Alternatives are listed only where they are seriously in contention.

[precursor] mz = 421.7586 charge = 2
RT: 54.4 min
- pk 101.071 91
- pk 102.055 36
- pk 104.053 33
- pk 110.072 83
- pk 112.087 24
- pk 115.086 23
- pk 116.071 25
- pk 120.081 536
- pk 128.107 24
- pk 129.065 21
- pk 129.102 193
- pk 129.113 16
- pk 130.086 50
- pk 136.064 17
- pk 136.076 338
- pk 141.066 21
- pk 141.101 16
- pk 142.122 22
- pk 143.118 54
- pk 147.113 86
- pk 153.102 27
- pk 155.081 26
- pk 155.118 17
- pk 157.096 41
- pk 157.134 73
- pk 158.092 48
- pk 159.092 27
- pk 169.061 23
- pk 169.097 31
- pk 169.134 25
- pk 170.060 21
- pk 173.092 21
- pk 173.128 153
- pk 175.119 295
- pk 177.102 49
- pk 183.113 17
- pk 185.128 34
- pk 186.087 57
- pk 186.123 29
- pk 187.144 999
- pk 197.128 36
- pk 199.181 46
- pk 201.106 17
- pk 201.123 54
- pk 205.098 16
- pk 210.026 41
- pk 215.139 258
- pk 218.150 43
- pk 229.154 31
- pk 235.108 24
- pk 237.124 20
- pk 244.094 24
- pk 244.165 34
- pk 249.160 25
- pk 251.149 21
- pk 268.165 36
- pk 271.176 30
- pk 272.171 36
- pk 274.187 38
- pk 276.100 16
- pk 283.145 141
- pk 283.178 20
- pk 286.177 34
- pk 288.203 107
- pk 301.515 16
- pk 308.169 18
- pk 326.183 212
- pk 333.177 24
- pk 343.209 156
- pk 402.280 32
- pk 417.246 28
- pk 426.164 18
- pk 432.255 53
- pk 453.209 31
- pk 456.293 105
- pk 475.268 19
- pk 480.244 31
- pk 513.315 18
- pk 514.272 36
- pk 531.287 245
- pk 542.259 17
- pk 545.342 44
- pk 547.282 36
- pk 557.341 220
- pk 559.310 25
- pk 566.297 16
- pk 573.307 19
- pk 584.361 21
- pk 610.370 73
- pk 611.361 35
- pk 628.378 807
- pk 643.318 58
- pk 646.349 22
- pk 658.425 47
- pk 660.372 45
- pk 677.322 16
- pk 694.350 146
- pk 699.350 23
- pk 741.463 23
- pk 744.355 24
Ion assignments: 175.119 -> y1, 343.209 -> y3, 456.293 -> y4, 557.341 -> y5, 628.378 -> y6, 741.463 -> y7, 215.139 -> b2, 286.177 -> b3, 158.092 -> y1-17, 326.183 -> y3-17, 610.370 -> y6-18, 197.128 -> b2-18, 268.165 -> b3-18, 187.144 -> a2, 141.101 -> int. PA-28, 155.081 -> int. AT-18, 157.134 -> int. LA-28, 169.097 -> int. PA, 173.092 -> int. AT, 185.128 -> int. LA, 112.087 -> immonium R-17, 129.113 -> immonium R
Potential peptides:
1. TLATLPAR (confidence 0.99)
Calculated monoisotopic mass: 841.5022 Da; Explained intensity: 46%; Backbone bonds with an ion: 6 of 7; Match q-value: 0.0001; Stretches of unproven order: P6-A7

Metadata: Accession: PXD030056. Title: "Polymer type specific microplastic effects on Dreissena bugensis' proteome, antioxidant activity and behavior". The analysed material came from Dreissena rostriformis bugensis. Sample conditions: material: digestive gland. Protein cleavage by trypsin. These spectra were measured on Q Exactive HF-X.